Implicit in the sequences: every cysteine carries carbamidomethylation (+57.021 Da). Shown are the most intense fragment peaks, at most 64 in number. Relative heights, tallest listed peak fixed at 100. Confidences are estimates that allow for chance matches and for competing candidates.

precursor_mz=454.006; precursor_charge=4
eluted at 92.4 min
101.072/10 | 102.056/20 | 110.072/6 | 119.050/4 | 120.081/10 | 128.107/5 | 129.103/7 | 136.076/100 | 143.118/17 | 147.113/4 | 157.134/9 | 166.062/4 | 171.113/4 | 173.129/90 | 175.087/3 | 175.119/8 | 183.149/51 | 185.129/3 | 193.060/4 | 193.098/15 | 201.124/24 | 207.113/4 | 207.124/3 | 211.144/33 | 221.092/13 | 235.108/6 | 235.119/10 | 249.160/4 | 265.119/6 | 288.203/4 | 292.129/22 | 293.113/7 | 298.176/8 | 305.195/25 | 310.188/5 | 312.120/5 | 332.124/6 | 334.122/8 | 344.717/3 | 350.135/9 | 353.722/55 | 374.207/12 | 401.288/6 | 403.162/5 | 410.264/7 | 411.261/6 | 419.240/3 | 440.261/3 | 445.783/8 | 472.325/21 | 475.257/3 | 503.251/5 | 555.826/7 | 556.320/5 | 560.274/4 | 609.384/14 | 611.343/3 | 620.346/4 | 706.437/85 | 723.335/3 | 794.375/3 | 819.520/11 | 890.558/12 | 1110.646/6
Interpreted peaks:
- 136.076: imm. Y
- 173.129: a2
- 706.437: y6
- 353.722: y6^2
- 183.149: int(PI-CO)
- 211.144: int(PI)
- 305.195: y5^2
- 201.124: b2
- 292.129: int(GYA)
- 472.325: y4
- 102.056: imm. E
- 193.098: int(GY-CO)
- 609.384: y5
- 221.092: int(GY)
- 374.207: int(PIY)
- 890.558: y8
- 819.520: y7
- 235.119: int(PH)
- 157.134: int(AL-CO)
- 350.135: int(YEG)
- 445.783: y8^2
- 298.176: b3
- 175.119: y1
- 293.113: int(YE)
- 555.826: y10^2
- 410.264: y7^2
- 332.124: int(YEG-H2O)
- 110.072: imm. H
- 235.108: int(YA)
- 265.119: int(YE-CO)
- 411.261: b4
- 1110.646: y10
- 401.288: y3
- 503.251: int(PIYE)
- 560.274: int(PIYEG)
- 288.203: y2
- 620.346: y11^2
- 207.113: int(YA-CO)
- 185.129: int(AL)
- 611.343: y11-H2O^2
- 723.335: int(PIYEGY)
- 207.124: int(PH-CO)
- 419.240: int(ALPH)
Sequence: TVPIYEGYALPHAILR
Chance of being right: 99%
Alternatives: none close
Mods: none
Chemical formula: C86H133N21O22
Explained intensity: 87%
Neutral mass: 1811.995 Da
Order taken from the database: T1-V2, G7-Y8

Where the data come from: Sample origin: Homo sapiens. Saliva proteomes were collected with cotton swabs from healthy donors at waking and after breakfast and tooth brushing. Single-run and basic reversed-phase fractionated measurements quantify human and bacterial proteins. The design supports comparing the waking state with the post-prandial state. Recorded for this sample: material: saliva; clinical group: healthy; fraction: 3. The data were collected using HCD fragmentation.